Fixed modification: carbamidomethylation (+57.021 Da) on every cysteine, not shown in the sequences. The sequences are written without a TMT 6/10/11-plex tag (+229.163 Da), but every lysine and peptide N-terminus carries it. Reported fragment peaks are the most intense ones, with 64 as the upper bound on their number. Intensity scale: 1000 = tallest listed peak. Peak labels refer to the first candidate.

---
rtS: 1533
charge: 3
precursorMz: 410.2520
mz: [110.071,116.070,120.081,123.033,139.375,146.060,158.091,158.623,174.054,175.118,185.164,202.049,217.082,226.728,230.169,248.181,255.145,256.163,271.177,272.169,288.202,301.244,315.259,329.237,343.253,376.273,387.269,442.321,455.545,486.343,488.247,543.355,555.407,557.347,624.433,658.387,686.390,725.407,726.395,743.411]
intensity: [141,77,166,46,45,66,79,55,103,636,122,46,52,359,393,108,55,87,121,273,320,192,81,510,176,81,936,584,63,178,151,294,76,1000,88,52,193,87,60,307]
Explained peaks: 175.118 = y1 +R; 288.202 = y2 +I; 387.269 = y3 +V; 486.343 = y4 +V; 543.355 = y5 +G; 329.237 = b1 +V; 442.321 = b2 +L; 557.347 = b3 +D; 686.390 = b4 +E; 743.411 = b5 +G; 158.091 = y1-NH3; 271.177 = y2-NH3; 725.407 = b5-H2O; 301.244 = a1; 658.387 = a4; 256.163 = int GVV; 230.169 = whole tag
Peptide: VLDEGVVIR
Match confidence: 99%
Theoretical neutral mass: 1227.7390 Da | Share of listed intensity explained: 71% | Cleavages seen: 8 of 8 | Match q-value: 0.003 | Neutral mass: 1227.734 Da | Stretches of unproven order: none

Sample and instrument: Sampled organism(s): Arabidopsis thaliana. The proteins underwent trypsin digestion. Fragmentation by HCD; spectra measured on Q Exactive.